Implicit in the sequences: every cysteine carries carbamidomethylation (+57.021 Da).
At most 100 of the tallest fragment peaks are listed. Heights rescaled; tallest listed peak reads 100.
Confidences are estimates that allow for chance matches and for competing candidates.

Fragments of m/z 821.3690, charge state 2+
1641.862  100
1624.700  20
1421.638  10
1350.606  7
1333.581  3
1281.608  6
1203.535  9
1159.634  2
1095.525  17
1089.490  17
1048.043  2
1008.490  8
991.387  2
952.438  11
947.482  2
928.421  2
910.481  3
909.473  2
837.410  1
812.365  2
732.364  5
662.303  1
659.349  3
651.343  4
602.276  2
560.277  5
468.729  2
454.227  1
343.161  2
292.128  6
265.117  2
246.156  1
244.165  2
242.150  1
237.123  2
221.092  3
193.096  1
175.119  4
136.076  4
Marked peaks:
y1 175.119
y5 651.343
y7 837.410
y8 952.438
y9 1089.490
y10 1203.535
y10++ 602.276
y11 1350.606
y12 1421.638
b2 221.092
b3 292.128
b9 991.387
y11-NH3 1333.581
a2 193.096
precursor-H2O++ 812.365
Imm-Y 136.076
Matches:
1. GYAFNHS[Formyl]ADFETVR, probability 90%
Modifications: formylation on S7 | Elemental formula: C73H100N20O24 | Theoretical neutral mass: 1640.7219 Da | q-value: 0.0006 | Order not shown by the fragments: G1-Y2, A8-D9, F10-V13

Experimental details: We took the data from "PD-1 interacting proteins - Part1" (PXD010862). The sample was taken from Mus musculus. Enzyme: trypsin. MS instrument: Orbitrap Fusion Lumos. Peaks come from MaxQuant's processed lists, in which most multiply charged fragments are given as 1+.